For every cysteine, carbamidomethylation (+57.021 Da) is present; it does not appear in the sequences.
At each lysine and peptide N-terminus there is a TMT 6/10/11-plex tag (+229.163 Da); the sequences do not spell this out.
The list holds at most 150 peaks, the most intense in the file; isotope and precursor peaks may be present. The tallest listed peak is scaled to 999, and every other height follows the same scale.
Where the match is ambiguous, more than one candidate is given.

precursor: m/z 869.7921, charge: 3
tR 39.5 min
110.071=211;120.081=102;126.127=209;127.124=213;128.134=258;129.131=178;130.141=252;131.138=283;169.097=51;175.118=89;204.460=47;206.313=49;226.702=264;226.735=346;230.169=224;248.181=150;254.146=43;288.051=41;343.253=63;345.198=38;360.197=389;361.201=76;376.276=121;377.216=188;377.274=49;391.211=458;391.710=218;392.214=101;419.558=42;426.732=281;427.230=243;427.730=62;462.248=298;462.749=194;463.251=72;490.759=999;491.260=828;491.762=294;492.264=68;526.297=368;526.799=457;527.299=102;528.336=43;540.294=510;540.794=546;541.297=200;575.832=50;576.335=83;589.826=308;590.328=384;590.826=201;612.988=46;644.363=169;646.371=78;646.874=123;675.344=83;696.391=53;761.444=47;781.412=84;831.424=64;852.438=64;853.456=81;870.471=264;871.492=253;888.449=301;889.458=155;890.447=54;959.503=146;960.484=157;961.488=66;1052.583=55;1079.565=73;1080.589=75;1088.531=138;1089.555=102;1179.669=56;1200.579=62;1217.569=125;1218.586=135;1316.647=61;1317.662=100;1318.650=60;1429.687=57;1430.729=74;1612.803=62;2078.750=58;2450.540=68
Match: IWDHAAGVVIVEEAGGVVTDAGGR [0.99]
Mass error: -4.2 ppm
Matched intensity: 71%
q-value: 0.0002
Neutral mass: 2606.354 Da
Residues whose order the peaks leave open: W2-D3, G16-V17, V18-D20, A21-G23
Peak assignments:
110.07 → imm(H)
126.13 → reporter
127.12 → reporter
128.13 → reporter
129.13 → reporter
130.14 → reporter
131.14 → reporter
175.12 → y1
230.17 → whole tag
343.25 → b1
360.20 → y4
361.20 → y4 iso1
391.21 → b4(2+)
391.71 → b4(2+) iso1
392.21 → b4(2+) iso2
426.73 → b5(2+)
427.23 → b5(2+) iso1
427.73 → b5(2+) iso2
462.25 → b6(2+)
462.75 → b6(2+) iso1
463.25 → b6(2+) iso2
490.76 → b7(2+)
491.26 → b7(2+) iso1
491.76 → b7(2+) iso2
492.26 → b7(2+) iso3
540.29 → b8(2+)
540.79 → b8(2+) iso1
541.30 → b8(2+) iso2
589.83 → b9(2+)
590.33 → b9(2+) iso1
590.83 → b9(2+) iso2
644.36 → b3
646.37 → b10(2+)
646.87 → b10(2+) iso1
675.34 → y7
781.41 → b4
831.42 → y9
852.44 → b5
888.45 → y10
889.46 → y10 iso1
890.45 → y10 iso2
959.50 → y11
1079.57 → b8
1088.53 → y12
1217.57 → y13
1218.59 → y13 iso1
1316.65 → y14
1429.69 → y15

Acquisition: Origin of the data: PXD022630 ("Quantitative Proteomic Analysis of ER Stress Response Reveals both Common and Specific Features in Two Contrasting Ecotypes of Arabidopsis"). The sample material stems from Arabidopsis thaliana. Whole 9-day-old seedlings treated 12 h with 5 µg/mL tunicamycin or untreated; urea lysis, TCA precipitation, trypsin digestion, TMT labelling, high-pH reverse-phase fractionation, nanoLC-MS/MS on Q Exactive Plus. The sample: material: whole seedlings. The proteins had been digested by trypsin. Fragmentation by HCD.